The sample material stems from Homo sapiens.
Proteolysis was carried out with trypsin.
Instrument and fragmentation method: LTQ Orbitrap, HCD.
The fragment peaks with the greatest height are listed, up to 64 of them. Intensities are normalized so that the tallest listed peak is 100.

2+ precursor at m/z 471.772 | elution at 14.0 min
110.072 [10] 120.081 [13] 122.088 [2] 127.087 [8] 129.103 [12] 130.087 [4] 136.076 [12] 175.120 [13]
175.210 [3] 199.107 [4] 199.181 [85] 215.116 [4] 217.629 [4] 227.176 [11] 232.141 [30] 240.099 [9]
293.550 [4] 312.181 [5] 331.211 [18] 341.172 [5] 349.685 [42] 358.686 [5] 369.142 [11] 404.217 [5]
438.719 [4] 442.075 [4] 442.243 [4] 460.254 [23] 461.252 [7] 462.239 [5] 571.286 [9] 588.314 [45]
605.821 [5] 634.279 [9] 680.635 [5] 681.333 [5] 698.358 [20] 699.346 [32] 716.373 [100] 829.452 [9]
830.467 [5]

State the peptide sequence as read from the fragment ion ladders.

A neutral mass of 941.529 Da follows from the precursor at m/z 471.772 with charge 2+.

The y series goes from the C-terminus, and its starting value is water plus a proton (19.018):
y1 175.120: +156.102 = R
y2 232.141: +57.021 = G
y3 331.211: +99.070 = V
y4 460.254: +129.043 = E
y5 588.314: +128.060 = Q
y6 716.373: +128.059 = Q
y7 829.452: +113.079 = L/I
Delta (MH+ - last y): 113.08 = L/I

The matching peptide is LIQQEVGR; 941.529 Da is its calculated mass. The ladders do not distinguish L from I.

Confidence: 0.99
Identified fragments:
mz,ion
175.120,y1
232.141,y2
331.211,y3
460.254,y4
588.314,y5
716.373,y6
358.686,y6^2+
829.452,y7
227.176,b2
215.116,y2-NH3
442.243,y4-H2O
571.286,y5-NH3
698.358,y6-H2O
699.346,y6-NH3
349.685,y6-H2O^2+
199.181,a2